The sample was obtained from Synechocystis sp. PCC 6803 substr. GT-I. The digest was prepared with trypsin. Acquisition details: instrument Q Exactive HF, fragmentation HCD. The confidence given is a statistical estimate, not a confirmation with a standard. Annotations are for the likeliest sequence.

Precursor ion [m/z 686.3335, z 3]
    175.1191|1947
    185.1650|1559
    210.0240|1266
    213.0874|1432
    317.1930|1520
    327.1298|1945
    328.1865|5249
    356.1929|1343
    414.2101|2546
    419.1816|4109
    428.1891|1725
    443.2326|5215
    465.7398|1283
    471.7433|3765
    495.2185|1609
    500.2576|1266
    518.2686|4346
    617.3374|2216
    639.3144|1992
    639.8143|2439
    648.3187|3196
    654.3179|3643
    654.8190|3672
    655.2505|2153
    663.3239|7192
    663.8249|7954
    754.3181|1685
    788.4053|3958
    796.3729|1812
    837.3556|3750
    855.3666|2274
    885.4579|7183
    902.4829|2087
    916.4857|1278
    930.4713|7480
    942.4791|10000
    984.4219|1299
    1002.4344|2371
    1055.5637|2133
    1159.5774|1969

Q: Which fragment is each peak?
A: 788.41 [y8], 885.46 [y9], 443.23 [y9²⁺], 942.48 [y10], 471.74 [y10²⁺], 1055.56 [y11], 213.09 [b2], 327.13 [b3], 495.22 [b5], 655.25 [b6], 754.32 [b7], 855.37 [b8], 1002.43 [b9], 837.36 [b8-H2O], 984.42 [b9-H2O]

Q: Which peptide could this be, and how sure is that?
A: PDNPAC(cam)VTFIGPGGAGHYVK (99%)

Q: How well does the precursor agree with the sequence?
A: The calculated value is m/z 686.3352, and the resulting error is -2.4 ppm.